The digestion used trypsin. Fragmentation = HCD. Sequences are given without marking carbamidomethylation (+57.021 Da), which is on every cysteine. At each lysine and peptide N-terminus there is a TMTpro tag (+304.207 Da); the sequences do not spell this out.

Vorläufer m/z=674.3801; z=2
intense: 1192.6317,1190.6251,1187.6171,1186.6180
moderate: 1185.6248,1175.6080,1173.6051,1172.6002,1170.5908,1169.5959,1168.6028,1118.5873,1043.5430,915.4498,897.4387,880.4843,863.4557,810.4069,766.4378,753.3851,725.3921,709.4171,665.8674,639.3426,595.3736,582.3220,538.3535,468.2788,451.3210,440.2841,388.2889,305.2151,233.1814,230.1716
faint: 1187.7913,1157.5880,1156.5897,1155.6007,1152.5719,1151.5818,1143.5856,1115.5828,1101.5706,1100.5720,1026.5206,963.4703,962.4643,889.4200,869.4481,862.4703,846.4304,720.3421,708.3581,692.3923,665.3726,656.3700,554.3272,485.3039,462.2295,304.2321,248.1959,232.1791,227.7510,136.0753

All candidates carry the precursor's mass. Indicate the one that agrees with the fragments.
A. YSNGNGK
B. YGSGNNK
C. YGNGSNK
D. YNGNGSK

D. b and y ions matched: 4 for A, 4 for B, 6 for C and 12 for D.

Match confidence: high
Ion assignments:
- b1, 468.2788
- y3, 595.3736
- y6, 880.4843
- whole tag, 305.2151
- y5, 766.4378
- a1, 440.2841
- y1, 451.3210
- b2, 582.3220
- b4, 753.3851
- b6, 897.4387
- precursor-NH3^2, 665.8674
- b5, 810.4069
- y2, 538.3535
- y4, 709.4171
- b3, 639.3426
- y6-NH3, 863.4557
- a4, 725.3921
- a6, 869.4481
- a2, 554.3272
- precursor-H2O^2, 665.3726
- y4-NH3, 692.3923
- Y immonium, 136.0753
- y6-H2O, 862.4703